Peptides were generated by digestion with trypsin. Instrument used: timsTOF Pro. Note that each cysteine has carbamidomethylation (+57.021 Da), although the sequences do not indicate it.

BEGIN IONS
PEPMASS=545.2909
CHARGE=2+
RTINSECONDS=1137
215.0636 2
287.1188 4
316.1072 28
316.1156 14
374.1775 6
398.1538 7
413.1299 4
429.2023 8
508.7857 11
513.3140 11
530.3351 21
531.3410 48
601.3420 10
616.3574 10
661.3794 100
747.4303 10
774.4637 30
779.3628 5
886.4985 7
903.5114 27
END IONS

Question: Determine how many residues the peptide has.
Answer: 9 residues.

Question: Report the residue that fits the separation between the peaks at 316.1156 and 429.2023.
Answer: The peaks are 113.0867 apart, matching leucine or isoleucine (L/I) with residue mass 113.0841.

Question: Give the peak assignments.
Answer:
- 661.3794: y5
- 774.4637: y6
- 903.5114: y7
- 530.3351: y4
- 316.1156: b3
- 513.3140: y4-NH3
- 429.2023: b4
- 886.4985: y7-NH3
- 374.1775: internal ELM

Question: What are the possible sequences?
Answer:
1. GEELMINKR	99%